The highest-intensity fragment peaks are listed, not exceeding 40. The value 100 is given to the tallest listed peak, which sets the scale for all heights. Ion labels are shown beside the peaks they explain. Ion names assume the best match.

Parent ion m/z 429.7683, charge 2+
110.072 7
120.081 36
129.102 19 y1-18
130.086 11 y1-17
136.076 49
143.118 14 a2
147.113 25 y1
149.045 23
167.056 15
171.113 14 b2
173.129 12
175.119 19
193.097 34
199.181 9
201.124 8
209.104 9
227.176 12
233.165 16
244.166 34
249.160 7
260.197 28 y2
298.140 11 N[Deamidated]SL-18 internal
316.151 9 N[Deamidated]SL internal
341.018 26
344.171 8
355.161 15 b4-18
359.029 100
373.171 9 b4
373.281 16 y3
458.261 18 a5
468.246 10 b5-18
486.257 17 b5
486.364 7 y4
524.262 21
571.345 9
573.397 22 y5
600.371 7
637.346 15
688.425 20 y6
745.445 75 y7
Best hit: LGN[Deamidated]SLLLK
Certainty: 99%
Could also be: n/a
Modifications: deamidation on N3; Chemical formula: C39H71N9O12; Precursor mass error: -0.2 ppm; Intensity explained: 42%; Bond coverage: 7 of 7; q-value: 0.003; From protein: Cleavage and polyadenylation specificity factor subunit 1 (CPSF1, Q10570); Location: 388-395; Protein's organism: Homo sapiens; Measured neutral mass: 857.522 Da; Residues the ladder does not order: none

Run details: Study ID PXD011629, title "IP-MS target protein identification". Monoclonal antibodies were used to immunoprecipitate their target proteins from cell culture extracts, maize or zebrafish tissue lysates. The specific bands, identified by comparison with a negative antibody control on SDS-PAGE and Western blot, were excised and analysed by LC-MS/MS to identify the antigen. The sample: material: SDS-PAGE gel band of immunoprecipitate; treatment: immunoprecipitation with monoclonal antibody; extract: antibody pull-down, in-gel digest. The proteins had been digested by trypsin. The experiment used HCD for fragmentation.